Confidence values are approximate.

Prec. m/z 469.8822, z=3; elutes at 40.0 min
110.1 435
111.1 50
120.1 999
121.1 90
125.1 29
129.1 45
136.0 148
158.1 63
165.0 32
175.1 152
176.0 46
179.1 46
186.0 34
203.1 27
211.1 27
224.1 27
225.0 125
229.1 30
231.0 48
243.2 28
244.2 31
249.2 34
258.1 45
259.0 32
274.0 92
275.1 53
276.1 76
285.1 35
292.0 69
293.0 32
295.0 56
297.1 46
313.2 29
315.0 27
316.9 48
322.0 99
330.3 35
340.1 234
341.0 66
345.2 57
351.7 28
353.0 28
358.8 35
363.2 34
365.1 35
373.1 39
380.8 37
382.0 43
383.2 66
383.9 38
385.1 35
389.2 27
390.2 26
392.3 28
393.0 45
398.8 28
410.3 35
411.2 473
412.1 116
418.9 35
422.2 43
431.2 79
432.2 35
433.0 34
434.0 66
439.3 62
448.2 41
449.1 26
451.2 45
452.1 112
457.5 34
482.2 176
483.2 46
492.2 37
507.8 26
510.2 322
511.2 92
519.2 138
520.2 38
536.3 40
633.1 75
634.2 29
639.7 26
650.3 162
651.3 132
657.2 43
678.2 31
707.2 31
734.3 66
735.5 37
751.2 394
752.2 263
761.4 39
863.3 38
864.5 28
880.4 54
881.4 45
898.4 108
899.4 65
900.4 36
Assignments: -
Likeliest peptide: no reliable match

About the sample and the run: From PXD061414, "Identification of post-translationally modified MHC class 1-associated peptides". Material from Homo sapiens was analysed. Sample details: strain: K-562; health: chronic myeloid leukemia; extract: MHC class I peptides, Fe-NTA IMAC phosphopeptide enrichment. Digestion was done with trypsin. The instrument in this experiment was Orbitrap Fusion. Fragment masses are of low resolution, good to about 0.5 m/z.